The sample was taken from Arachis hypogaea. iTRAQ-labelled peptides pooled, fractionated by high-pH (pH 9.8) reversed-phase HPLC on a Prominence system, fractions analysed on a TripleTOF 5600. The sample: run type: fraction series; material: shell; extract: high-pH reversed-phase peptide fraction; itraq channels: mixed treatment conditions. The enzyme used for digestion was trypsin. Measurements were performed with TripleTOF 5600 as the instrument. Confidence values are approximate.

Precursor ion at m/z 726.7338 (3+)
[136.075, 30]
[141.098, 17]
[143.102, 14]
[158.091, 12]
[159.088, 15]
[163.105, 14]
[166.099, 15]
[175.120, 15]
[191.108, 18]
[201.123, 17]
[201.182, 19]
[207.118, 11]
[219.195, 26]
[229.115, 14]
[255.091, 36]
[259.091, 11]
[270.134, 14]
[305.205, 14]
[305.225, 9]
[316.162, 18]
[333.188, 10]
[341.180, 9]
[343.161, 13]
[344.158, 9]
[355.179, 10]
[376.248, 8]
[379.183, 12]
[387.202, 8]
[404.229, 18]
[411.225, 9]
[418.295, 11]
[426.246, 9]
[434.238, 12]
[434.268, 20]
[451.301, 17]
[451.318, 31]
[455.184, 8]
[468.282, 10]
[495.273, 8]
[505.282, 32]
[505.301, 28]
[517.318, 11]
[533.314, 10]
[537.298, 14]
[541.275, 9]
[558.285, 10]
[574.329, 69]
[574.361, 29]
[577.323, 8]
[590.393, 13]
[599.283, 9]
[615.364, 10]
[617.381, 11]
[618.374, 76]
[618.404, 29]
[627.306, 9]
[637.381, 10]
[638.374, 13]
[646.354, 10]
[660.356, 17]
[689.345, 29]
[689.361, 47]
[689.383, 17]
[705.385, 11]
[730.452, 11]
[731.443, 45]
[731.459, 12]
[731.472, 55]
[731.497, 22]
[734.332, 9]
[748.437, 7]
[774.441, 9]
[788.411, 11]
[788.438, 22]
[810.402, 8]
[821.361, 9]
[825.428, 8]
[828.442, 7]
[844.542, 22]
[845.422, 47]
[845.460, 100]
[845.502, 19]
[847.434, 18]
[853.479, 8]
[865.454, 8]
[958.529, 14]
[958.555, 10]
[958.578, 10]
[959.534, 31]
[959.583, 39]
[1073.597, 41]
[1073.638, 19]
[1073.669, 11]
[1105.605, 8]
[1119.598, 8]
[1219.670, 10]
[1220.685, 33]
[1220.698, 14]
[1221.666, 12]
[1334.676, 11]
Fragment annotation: 175.120 -> y1 | 333.188 -> y3 | 404.229 -> y4 | 517.318 -> y5 | 574.329 -> y6 | 689.361 -> y7 | 788.438 -> y8 | 845.460 -> y9 | 958.529 -> y10 | 1105.605 -> y11 | 1334.676 -> y13 | 505.301 -> b2 | 618.374 -> b3 | 731.459 -> b4 | 844.542 -> b5 | 959.583 -> b6 | 1073.597 -> b7 | 1220.685 -> b8 | 158.091 -> y1-17 | 316.162 -> y3-17 | 387.202 -> y4-17 | 590.393 -> a3 | 343.161 -> LDN internal
Peptide matches:
1. (+304.21)-EALLLDNFLGVDGLATGR: fairly confident
PTMs: an iTRAQ 8-plex tag on the N-terminus | Theoretical neutral mass: 2177.1999 Da | Error: -9.3 ppm | Backbone bonds with an ion: 15 of 17 | Precursor neutral mass: 2177.180 Da